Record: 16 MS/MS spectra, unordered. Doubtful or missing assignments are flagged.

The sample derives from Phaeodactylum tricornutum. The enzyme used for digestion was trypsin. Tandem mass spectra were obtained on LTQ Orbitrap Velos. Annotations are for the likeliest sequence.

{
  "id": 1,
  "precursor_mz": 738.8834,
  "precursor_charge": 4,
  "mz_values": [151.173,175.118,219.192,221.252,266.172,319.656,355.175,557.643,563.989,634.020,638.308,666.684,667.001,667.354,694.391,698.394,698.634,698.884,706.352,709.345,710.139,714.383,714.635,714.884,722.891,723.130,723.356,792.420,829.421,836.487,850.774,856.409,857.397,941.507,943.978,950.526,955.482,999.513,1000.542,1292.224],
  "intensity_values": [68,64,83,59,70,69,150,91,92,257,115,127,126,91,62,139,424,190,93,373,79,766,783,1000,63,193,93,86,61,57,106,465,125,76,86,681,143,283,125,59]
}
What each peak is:
175.118  y1
266.172  y4(2+)
557.643  y12(3+)
638.308  b3
666.684  y15(3+)
709.345  b4
714.383  precursor-H3PO4(4+)
714.635  precursor-H3PO4(4+) isotope
714.884  precursor-H3PO4(4+) 2nd isotope
792.420  b5-CH4SO
856.409  b5
950.526  y15-H3PO4(2+)
955.482  b6
999.513  y15(2+)
Candidate peptides:
* [iTRAQ8plex]-M[Oxidation]GEAFVPDDGK[iTRAQ8plex]DALGIT[Phospho]VTRR, 55%
* [iTRAQ8plex]-M[Oxidation]GEAFVPDDGK[iTRAQ8plex]DALGITVT[Phospho]RR, 35%
Organism: Phaeodactylum tricornutum

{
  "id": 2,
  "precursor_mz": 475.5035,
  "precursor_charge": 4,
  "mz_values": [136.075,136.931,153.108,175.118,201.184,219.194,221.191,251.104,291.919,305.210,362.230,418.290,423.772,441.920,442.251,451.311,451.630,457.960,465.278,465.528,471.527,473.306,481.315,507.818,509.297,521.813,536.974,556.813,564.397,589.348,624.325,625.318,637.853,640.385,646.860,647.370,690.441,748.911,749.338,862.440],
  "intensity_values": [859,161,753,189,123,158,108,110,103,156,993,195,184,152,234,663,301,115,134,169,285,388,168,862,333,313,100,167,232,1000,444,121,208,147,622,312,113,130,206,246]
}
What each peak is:
136.075  imm. Y
305.210  intact tag
362.230  b1
423.772  y5(2+)
451.311  y1
473.306  y6(2+)
507.818  y7-H3PO4(2+)
509.297  b2
589.348  y8-H3PO4(2+)
624.325  b3
646.860  y9-H3PO4(2+)
690.441  y4
Candidate peptides:
* [iTRAQ8plex]-GFDYS[Phospho]VRPAAK[iTRAQ8plex], 98%
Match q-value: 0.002
Organism: Phaeodactylum tricornutum

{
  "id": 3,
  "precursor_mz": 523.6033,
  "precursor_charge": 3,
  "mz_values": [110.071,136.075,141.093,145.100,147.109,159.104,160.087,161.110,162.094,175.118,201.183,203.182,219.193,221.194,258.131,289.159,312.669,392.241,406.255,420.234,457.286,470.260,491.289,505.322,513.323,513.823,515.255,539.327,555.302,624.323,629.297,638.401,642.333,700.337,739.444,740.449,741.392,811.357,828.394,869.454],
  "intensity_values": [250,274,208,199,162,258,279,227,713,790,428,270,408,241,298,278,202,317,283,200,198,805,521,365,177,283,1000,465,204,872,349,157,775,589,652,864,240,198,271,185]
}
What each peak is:
136.075  imm. Y
175.118  y1
258.131  y5(2+)
289.159  y3
392.241  b1
515.255  y5
555.302  b2
624.323  b3-H2O
629.297  y6
642.333  b3
700.337  y7
741.392  b4
811.357  y8-NH3
828.394  y8
869.454  b5
Candidate peptides:
* [iTRAQ8plex]-SYSVQANPEGGR, 99%
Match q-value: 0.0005
Organism: Phaeodactylum tricornutum

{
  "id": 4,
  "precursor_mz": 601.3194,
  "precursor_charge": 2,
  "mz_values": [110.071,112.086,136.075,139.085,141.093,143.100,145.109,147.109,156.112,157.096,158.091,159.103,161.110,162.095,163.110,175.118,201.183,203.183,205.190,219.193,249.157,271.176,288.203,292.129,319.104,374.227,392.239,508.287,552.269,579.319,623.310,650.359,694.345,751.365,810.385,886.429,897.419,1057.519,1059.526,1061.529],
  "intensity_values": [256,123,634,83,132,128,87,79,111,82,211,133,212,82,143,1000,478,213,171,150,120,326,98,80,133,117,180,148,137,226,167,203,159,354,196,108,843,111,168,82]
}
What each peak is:
112.086  imm. R-NH3
136.075  imm. Y
158.091  y1-NH3
175.118  y1
271.176  y2-NH3
288.203  y2
292.129  internal-AGY
392.239  b1
508.287  y4
552.269  b2
579.319  y5
623.310  b3
650.359  y6
694.345  b4
751.365  b5
810.385  y7
Candidate peptides:
* [iTRAQ8plex]-SC[Carbamidomethyl]AAGYIR, 99%
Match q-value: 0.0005
Organism: Phaeodactylum tricornutum

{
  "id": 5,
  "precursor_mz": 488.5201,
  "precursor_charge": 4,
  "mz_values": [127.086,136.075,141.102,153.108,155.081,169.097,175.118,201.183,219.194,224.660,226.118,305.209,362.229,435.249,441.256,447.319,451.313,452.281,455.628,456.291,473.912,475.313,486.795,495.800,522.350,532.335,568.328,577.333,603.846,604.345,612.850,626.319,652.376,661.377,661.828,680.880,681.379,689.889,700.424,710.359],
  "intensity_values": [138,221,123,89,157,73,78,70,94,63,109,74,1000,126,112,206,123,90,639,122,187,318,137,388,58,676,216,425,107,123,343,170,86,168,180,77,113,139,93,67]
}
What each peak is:
127.086  internal-GP-CO
136.075  imm. Y
141.102  internal-PA-CO
155.081  internal-GP
169.097  internal-PA
175.118  y1
226.118  internal-GPA
305.209  intact tag
362.229  b1
447.319  a2
452.281  y5-H3PO4(2+)
473.912  y9(3+)
475.313  b2
495.800  y6-H3PO4(2+)
532.335  b3
577.333  y7-H3PO4(2+)
612.850  y8-H3PO4(2+)
626.319  y7(2+)
661.377  y9-H3PO4(2+)
661.828  y8(2+)
689.889  y10-H3PO4(2+)
700.424  b5
710.359  y9(2+)
Candidate peptides:
* [iTRAQ8plex]-GIGPAYSS[Phospho]K[iTRAQ8plex]INR, 80%
* [iTRAQ8plex]-GIGPAYS[Phospho]SK[iTRAQ8plex]INR, 15%
Organism: Phaeodactylum tricornutum

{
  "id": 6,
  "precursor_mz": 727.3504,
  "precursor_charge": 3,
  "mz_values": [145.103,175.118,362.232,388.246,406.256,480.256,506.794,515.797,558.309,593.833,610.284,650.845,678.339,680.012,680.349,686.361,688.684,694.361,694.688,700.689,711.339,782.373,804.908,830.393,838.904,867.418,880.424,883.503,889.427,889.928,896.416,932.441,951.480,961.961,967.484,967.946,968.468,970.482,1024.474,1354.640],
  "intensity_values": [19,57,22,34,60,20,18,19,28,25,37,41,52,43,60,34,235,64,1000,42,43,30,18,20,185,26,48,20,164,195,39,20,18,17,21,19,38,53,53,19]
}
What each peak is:
175.118  y1
406.256  b1
480.256  b7-H3PO4(2+)
558.309  b9-H3PO4(2+)
593.833  b10-H3PO4(2+)
610.284  y5
650.845  b11-H3PO4(2+)
686.361  b12-H3PO4(2+)
694.688  precursor-H3PO4(3+)
711.339  y6
782.373  y7
838.904  y17-H3PO4(2+)
896.416  y8
1024.474  y10
1354.640  y14
Candidate peptides:
* [iTRAQ8plex]-TPS[Phospho]RSGSVGANATNSFSR, 50%
* [iTRAQ8plex]-TPSRSGS[Phospho]VGANATNSFSR, 30%
* [iTRAQ8plex]-TPSRS[Phospho]GSVGANATNSFSR, 15%
Organism: Phaeodactylum tricornutum

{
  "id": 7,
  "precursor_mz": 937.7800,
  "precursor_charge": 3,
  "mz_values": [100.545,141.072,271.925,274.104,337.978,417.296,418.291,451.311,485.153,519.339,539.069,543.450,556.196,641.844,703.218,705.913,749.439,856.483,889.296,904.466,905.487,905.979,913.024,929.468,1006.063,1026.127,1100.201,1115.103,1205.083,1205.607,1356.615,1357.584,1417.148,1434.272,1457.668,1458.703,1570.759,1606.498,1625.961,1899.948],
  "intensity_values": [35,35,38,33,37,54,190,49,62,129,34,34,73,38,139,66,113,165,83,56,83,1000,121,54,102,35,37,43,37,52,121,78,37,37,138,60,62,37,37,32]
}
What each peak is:
451.311  y1
703.218  b6-H3PO4
705.913  y8(2+)
749.439  y9(2+)
856.483  y11(2+)
889.296  b7-H3PO4
913.024  y12(2+)
1006.063  y13(2+)
1115.103  y15(2+)
Candidate peptides:
* [Acetyl]-S[Phospho]EDEAM[Oxidation]WIDVSK[iTRAQ8plex]AQDGGVK[iTRAQ8plex], 90%
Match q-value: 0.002
Organism: Phaeodactylum tricornutum

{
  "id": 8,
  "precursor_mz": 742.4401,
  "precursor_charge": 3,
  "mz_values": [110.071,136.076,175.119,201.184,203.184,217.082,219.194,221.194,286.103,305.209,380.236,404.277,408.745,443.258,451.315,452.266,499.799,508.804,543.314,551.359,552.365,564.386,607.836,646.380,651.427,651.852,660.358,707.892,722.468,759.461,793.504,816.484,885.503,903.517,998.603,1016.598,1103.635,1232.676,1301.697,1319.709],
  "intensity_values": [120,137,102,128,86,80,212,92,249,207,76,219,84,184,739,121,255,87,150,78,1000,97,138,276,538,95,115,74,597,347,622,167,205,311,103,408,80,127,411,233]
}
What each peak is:
217.082  internal-SE
305.209  intact tag
404.277  b1
451.315  y1
552.365  y2
646.380  b3
651.427  y3
722.468  y4
759.461  b4
793.504  y5
816.484  b5
885.503  b6-H2O
903.517  b6
998.603  b7-H2O
1016.598  b7
1103.635  b8
1232.676  b9
1301.697  b10-H2O
1319.709  b10
Candidate peptides:
* [iTRAQ8plex]-VNQIGSISESIAAVTK[iTRAQ8plex], 99%
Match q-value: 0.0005
Organism: Phaeodactylum tricornutum

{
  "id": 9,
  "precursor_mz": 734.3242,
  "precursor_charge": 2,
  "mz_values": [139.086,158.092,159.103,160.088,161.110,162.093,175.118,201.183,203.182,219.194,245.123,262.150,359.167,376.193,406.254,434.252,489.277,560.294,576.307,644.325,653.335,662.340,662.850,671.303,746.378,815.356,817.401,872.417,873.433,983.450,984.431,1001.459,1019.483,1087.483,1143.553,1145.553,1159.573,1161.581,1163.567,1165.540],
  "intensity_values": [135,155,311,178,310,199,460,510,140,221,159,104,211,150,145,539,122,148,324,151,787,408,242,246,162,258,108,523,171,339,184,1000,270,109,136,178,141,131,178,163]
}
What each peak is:
158.092  y1-NH3
175.118  y1
245.123  y2-NH3
262.150  y2
359.167  y3-NH3
376.193  y3
406.254  a1
434.252  b1
489.277  y4
560.294  b3-H3PO4
576.307  y5
746.378  y7-CH4SO
Candidate peptides:
* [iTRAQ8plex]-EGS[Phospho]M[Oxidation]SSLNSR, 80%
* [iTRAQ8plex]-EGSM[Oxidation]S[Phospho]SLNSR, 15%
Organism: Phaeodactylum tricornutum

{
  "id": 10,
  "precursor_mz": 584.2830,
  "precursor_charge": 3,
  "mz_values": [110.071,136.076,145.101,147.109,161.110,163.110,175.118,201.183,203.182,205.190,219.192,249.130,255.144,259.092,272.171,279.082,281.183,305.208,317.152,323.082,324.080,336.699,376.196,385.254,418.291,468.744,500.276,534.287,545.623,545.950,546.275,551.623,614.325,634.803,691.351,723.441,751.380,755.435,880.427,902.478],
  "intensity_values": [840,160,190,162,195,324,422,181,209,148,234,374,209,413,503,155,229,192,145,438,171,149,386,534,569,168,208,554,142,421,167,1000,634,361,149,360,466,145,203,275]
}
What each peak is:
110.071  imm. H
175.118  y1
255.144  y2-NH3
272.171  y2
376.196  y6(2+)
385.254  y3
418.291  b1
500.276  y4
546.275  y9-H2O(2+)
551.623  precursor-H3PO4(3+)
614.325  y5
634.803  b9-H3PO4(2+)
691.351  b10-H3PO4(2+)
751.380  y6
880.427  y7
902.478  b6-H3PO4
Candidate peptides:
* [iTRAQ8plex]-LGS[Phospho]QTEHNDIPR, 85%
* [iTRAQ8plex]-LGSQT[Phospho]EHNDIPR, 15%
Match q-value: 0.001
Organism: Phaeodactylum tricornutum

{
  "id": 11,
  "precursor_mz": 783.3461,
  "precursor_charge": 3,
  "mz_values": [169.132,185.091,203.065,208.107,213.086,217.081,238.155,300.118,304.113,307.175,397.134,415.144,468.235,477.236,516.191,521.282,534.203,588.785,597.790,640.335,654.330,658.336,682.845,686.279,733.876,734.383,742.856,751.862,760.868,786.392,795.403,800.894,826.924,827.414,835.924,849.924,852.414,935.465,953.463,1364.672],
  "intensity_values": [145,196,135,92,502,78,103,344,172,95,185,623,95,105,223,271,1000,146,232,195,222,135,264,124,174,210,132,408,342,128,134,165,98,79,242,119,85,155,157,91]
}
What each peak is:
185.091  internal-PS
203.065  internal-DS
213.086  internal-PD
217.081  y2-H2O
300.118  internal-PDS
304.113  y3-H2O
415.144  internal-PDSD
468.235  b6-H2O(2+)
477.236  b6(2+)
516.191  y5-H2O
521.282  b2
534.203  y5
588.785  b9-H2O(2+)
597.790  b9(2+)
640.335  b3-H2O
654.330  b10(2+)
658.336  b3
682.845  b11(2+)
760.868  b13-H3PO4(2+)
795.403  b4
852.414  b5
935.465  b6-H2O
953.463  b6
1364.672  b11
Candidate peptides:
* [iTRAQ8plex]-TDHHGTPSGIGSS[Phospho]PVPDSDT, 85%
* [iTRAQ8plex]-TDHHGTPSGIGS[Phospho]SPVPDSDT, 15%
Organism: Phaeodactylum tricornutum

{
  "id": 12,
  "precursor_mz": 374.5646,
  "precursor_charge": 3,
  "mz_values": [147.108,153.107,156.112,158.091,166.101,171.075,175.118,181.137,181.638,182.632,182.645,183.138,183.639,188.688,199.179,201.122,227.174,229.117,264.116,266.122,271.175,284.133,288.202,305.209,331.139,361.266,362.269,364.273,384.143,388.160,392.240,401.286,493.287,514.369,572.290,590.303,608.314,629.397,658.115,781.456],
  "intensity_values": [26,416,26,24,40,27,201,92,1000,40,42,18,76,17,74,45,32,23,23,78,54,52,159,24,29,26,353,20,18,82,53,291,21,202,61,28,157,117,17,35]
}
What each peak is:
158.091  y1-NH3
175.118  y1
271.175  y2-NH3
288.202  y2
305.209  intact tag
392.240  b1
401.286  y3
493.287  b2
514.369  y4
590.303  b3-H2O
608.314  b3
629.397  y5
Candidate peptides:
* [iTRAQ8plex]-STDLLIR, 99%
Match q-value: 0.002

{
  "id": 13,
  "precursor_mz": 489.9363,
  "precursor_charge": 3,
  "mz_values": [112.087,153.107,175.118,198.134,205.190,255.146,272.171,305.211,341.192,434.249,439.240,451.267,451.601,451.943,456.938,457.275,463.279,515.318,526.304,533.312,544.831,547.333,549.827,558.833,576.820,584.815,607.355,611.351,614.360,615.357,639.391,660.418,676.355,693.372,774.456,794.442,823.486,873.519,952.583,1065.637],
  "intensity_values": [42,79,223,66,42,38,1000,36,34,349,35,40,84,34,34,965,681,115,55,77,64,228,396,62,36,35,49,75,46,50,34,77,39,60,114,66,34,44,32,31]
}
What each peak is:
112.087  imm. R-NH3
175.118  y1
255.146  y2-NH3
272.171  y2
305.211  intact tag
341.192  y3-H3PO4
434.249  b1
457.275  precursor-H3PO4(3+)
515.318  b6(2+)
547.333  b2
549.827  b7-H3PO4(2+)
660.418  b3
774.456  b4
823.486  y7-H3PO4
873.519  b5
Candidate peptides:
* [iTRAQ8plex]-ELLNVRS[Phospho]PR, 99%
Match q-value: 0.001
Organism: Phaeodactylum tricornutum

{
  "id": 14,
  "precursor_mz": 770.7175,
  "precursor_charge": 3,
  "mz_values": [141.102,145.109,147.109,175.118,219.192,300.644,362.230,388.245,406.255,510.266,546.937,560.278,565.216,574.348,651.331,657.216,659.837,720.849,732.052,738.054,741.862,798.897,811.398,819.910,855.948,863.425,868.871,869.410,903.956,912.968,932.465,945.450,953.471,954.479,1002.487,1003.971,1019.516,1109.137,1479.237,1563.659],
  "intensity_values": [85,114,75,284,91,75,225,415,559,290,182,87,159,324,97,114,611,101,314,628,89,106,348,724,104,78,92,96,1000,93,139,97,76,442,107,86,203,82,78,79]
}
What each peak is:
175.118  y1
406.255  b1
510.266  y10(2+)
574.348  b3
651.331  y13-NH3(2+)
659.837  y13(2+)
738.054  precursor-H3PO4(3+)
819.910  y17-H3PO4(2+)
903.956  y19-H3PO4(2+)
1002.487  y10-NH3
1019.516  y10
Candidate peptides:
* [iTRAQ8plex]-TPAPPGS[Phospho]PTTPSSSSTAARR, 85%
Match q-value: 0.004
Organism: Phaeodactylum tricornutum

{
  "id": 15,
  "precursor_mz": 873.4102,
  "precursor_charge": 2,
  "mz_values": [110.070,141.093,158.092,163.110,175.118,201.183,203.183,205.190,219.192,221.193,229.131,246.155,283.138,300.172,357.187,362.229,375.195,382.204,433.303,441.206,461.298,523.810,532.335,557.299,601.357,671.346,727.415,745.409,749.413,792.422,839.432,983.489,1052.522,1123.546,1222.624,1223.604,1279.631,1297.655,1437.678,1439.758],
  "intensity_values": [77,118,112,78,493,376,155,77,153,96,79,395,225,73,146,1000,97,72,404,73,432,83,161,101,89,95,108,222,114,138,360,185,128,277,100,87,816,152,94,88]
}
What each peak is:
158.092  y1-NH3
175.118  y1
229.131  y2-NH3
246.155  y2
283.138  internal-PAN
357.187  y3-H2O
362.229  b1
375.195  y3
382.204  internal-PANV
433.303  a2
461.298  b2
532.335  b3
557.299  y5-CH4SO
601.357  b4-H2O
745.409  b6-H3PO4
839.432  y8-CH4SO
Candidate peptides:
* [iTRAQ8plex]-GVASGS[Phospho]PANVM[Oxidation]EAR, 60%
* [iTRAQ8plex]-GVAS[Phospho]GSPANVM[Oxidation]EAR, 40%

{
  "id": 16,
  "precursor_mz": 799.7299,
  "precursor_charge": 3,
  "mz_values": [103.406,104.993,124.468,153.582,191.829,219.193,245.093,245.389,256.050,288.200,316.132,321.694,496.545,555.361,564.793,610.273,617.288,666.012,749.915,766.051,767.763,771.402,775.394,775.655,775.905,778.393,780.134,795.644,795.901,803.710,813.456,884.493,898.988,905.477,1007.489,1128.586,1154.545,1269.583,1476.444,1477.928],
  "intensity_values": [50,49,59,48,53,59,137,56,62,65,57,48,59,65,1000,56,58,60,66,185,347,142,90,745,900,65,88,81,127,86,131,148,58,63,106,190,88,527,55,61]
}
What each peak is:
288.200  y2
316.132  internal-PM[Oxidation]A
555.361  y5
564.793  y11(2+)
778.393  precursor-CH4SO(3+)
813.456  y8
884.493  y9
1007.489  b8
1128.586  y11
1154.545  b9
1269.583  b10
Candidate peptides:
* [iTRAQ8plex]-GVDADSTGFDPM[Oxidation]AGSNPAVIR, 90%
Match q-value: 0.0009
Organism: Phaeodactylum tricornutum